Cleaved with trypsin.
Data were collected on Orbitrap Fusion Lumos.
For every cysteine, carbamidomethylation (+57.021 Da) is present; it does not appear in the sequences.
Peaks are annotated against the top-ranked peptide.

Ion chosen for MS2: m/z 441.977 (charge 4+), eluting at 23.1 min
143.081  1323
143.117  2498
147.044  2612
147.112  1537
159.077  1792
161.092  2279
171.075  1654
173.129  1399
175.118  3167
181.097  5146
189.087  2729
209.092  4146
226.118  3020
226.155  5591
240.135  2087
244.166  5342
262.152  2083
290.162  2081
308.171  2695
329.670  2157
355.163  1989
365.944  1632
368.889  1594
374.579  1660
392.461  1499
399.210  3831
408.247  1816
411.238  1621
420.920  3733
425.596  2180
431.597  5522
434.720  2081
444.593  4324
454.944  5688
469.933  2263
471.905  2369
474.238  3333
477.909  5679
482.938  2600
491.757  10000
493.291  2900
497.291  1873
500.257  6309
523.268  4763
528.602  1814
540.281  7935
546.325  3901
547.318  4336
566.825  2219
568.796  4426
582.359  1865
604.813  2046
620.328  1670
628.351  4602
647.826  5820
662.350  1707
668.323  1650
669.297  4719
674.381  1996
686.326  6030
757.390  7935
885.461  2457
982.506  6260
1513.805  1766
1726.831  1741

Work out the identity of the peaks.
175.118: y1 +R
262.152: y2 +S
399.210: y3 +H
500.257: y4 +T
628.351: y5 +K
757.390: y6 +E
885.461: y7 +Q
982.506: y8 +P
491.757: y8++
540.281: y9++ +P
568.796: y10++ +G
647.826: y12++ +SA
477.909: y13+++ +H
686.326: b7
434.720: y7-NH3++
668.323: b7-H2O
226.118: int AGP
308.171: int GLH
355.163: int PQE

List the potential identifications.
YGLHSAGPPQEKTHSR
Reliability: almost certain

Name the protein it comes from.
Secretogranin-1 (CHGB, A0A6J2FIW5), residues 210 to 225.

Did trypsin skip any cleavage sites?
1 skipped, after K12.

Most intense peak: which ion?
The peak at m/z 491.757 is assigned to y8++, which represents the last 8 residues (PQEKTHSR), charge 2+.